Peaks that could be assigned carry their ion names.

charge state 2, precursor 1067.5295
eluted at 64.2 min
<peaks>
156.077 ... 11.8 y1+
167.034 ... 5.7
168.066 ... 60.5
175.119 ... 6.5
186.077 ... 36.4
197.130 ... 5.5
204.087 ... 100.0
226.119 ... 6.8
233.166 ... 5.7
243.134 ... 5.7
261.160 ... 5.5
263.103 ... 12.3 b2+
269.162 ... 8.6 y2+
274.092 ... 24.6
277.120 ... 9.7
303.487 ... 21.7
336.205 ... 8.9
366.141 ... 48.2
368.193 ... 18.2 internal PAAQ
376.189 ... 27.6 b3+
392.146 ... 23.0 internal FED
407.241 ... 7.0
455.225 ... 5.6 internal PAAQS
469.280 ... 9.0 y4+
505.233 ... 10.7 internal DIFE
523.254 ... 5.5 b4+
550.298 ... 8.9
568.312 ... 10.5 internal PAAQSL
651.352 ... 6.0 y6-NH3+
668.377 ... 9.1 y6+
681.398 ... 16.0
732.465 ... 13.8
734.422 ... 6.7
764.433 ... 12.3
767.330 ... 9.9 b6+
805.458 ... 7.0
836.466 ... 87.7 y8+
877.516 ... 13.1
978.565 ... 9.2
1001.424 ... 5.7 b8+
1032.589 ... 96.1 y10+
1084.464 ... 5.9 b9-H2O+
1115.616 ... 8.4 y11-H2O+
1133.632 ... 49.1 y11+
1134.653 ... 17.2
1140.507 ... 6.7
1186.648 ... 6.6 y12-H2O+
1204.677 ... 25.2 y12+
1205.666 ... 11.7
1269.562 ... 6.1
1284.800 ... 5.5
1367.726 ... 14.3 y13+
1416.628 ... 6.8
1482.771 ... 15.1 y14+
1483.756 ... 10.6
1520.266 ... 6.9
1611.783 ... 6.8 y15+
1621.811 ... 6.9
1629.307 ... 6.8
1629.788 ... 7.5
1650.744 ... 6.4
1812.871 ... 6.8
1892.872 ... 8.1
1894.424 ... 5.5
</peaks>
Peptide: FDIFEDYATPVPAAQSLLH
Certainty: 0.99
Mods: none
Chemical formula: C100H144N22O30
Monoisotopic mass: 2133.0419 Da
Precursor error: +1.2 ppm
Explained intensity: 46%
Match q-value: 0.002
Taxon: Drosophila melanogaster
Neutral mass: 2133.044 Da
Specificity: one end was not made by the enzyme

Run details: Material from Drosophila melanogaster was analysed. Conditions of this sample: material: cultured cells; medium: Schneider's Drosophila medium; time: 48 h. The protease here was trypsin. The measurements used Q Exactive HF as the mass spectrometer and HCD for fragmentation.